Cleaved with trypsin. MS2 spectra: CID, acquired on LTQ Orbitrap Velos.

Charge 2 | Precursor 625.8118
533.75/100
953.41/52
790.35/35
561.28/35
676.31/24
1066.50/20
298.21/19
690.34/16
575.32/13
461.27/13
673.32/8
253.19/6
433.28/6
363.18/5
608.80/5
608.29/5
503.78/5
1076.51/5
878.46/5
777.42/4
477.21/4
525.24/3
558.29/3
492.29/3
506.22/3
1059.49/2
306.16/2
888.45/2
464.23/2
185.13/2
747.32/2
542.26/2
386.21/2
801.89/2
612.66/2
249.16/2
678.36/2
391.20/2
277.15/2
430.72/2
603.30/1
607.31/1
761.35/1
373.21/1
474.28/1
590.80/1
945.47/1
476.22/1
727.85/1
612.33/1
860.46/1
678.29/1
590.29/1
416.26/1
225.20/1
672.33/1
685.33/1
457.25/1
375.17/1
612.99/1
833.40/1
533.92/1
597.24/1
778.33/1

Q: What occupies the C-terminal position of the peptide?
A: The residue is arginine (R).

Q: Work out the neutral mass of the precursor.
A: 1249.609 Da, which is the difference m/z − 1.00728 multiplied by 2.

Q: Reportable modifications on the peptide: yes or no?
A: No, none to report.

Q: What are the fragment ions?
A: y(2) = 306.16 | y(3) = 363.18 | y(4) = 464.23 | y(5) = 561.28 | y(6) = 676.31 | y(7) = 790.35 | y(8) = 953.41 | y(8)++ = 477.21 | y(9) = 1066.50 | y(9)++ = 533.75 | y(10)++ = 590.29 | b(2) = 185.13 | b(3) = 298.21 | b(4) = 461.27 | b(5) = 575.32 | b(6) = 690.34 | b(8) = 888.45 | b(9) = 945.47 | b(10) = 1076.51 | y(9)-NH3++ = 525.24 | b(5)-NH3 = 558.29 | b(6)-NH3 = 673.32 | b(10)-NH3 = 1059.49 | a(4) = 433.28 | internal IY-CO = 249.16 | internal IY = 277.15 | internal IYN = 391.20 | internal IYND = 506.22 | y(10)++ iso1 = 590.80

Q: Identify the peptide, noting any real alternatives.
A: AIIYNDPTGMR
Reliability: 99%

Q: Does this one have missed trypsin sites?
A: No.